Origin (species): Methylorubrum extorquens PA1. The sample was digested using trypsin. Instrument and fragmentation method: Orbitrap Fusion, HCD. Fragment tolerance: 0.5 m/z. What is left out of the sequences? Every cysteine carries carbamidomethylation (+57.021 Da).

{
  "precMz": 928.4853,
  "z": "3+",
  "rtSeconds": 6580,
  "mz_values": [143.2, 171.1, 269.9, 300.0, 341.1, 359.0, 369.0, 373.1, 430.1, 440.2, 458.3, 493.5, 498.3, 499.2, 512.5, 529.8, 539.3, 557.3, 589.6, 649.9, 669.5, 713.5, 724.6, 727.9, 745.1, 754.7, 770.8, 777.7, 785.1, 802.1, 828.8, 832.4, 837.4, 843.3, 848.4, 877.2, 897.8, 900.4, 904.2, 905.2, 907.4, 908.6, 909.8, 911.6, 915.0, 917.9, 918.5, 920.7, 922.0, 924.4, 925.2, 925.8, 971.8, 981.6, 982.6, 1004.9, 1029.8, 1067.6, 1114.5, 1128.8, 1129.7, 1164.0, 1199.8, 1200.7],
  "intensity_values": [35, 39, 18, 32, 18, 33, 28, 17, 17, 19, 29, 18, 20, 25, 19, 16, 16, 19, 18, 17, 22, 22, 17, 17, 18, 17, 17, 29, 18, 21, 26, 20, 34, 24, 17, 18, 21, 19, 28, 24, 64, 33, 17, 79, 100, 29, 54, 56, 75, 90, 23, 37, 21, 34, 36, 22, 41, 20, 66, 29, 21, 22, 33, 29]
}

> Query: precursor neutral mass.
The neutral mass is 2782.434 Da, from (m/z − 1.00728) × 3.

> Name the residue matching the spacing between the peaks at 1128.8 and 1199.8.
Between the peaks lies a gap of 71.0, matching alanine (A), for which the residue mass is 71.0.

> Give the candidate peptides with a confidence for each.
AVETGVGIDWATAEALAFGSLLIEGHR
Match confidence: very strong
Next best: none

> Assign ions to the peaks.
143.2 a2, 171.1 b2, 300.0 b3, 369.0 y3, 440.2 b5-H2O, 458.3 b5, 498.3 y4, 539.3 b6-H2O, 557.3 b6, 724.6 y6, 828.8 b17++ or y24+++, 837.4 y7, 843.3 y16++, 924.4 y8, 971.8 y18++, 981.6 y9, 1114.5 y21++, 1128.8 y10, 1129.7 y10 isotope, 1164.0 y22++, 1199.8 y11

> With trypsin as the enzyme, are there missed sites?
It has none.

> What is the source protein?
2-oxoglutarate dehydrogenase E1 component (sucA, Q8KTE5), residues 636 to 662 (other genes whose proteins hold it: 2).

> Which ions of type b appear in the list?
b2, b3, b5 and b6.